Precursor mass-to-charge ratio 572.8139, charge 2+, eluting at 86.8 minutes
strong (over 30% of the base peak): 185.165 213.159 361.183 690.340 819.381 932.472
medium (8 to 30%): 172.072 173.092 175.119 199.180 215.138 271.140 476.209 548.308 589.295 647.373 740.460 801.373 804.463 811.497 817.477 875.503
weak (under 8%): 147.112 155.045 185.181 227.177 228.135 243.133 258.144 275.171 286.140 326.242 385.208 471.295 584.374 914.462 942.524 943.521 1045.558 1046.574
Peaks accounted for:
175.12,y1
185.17,a2
199.18,internal II-CO
213.16,b2
215.14,internal TL
227.18,internal II
243.13,internal IE
286.14,internal LDG
326.24,b3
361.18,y3
476.21,y4
589.30,y5
690.34,y6
801.37,y7-H2O
819.38,y7
914.46,y8-H2O
932.47,y8
1045.56,y9
Proposed peptide: VIIETLDGER (high)
Calculated monoisotopic mass: 1143.6136 Da
Error: -0.3 ppm
Intensity explained: 72%
Backbone bonds with an ion: 8 of 9
Neutral mass: 1143.613 Da
Stretches of unproven order: G8-E9

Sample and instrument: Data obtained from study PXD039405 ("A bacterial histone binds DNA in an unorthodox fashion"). Sample details: organism: Bdellovibrio bacteriovorus; material: cells; extract: whole cell extract; method: Q Exactive, HCD, 120 min gradient. The protease here was trypsin. Fragmentation was carried out by HCD.